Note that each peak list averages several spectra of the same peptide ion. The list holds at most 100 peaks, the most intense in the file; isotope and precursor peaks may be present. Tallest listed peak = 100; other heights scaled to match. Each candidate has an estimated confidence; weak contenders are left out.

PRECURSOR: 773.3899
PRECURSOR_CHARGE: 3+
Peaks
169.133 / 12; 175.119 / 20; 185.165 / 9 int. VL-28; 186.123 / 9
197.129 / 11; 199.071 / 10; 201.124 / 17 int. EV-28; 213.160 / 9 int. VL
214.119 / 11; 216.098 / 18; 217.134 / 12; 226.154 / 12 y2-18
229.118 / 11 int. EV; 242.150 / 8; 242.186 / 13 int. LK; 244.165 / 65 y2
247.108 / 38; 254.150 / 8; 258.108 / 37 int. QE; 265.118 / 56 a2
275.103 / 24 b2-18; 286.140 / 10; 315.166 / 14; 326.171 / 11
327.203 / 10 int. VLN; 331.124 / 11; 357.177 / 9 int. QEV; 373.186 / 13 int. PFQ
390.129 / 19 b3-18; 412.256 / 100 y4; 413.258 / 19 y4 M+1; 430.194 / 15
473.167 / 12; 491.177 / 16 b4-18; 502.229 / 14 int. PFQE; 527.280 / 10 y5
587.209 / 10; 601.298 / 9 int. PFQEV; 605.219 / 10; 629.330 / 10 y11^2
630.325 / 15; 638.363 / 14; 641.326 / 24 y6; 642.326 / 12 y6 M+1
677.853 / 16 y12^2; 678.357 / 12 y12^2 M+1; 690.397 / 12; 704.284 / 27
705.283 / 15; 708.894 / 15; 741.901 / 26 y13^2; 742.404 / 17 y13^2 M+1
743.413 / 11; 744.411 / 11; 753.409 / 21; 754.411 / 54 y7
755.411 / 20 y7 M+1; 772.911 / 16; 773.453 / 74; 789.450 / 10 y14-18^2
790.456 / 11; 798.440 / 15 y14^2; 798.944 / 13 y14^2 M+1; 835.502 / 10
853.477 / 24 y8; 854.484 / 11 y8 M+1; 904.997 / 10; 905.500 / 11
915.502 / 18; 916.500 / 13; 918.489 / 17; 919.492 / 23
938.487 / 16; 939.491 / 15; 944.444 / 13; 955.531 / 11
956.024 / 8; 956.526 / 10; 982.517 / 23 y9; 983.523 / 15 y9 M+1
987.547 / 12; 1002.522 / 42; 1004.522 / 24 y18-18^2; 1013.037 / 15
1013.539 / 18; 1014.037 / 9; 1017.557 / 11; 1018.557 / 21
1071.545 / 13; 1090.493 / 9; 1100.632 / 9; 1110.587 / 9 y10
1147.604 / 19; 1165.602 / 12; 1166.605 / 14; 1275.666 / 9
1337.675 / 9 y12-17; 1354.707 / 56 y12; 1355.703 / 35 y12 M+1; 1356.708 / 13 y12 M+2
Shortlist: {"EYDTN[Deamidated]VLKPFQEVLNDPAPK": 0.99}
PTMs: deamidation on N5
Elemental formula: C105H160N24O35
Monoisotopic mass: 2317.1478 Da
Organism: Escherichia coli
Stretches of unproven order: E1-V6, P17-A18, P19-K20

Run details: This sample is of Escherichia coli origin. Fragmentation was done with HCD.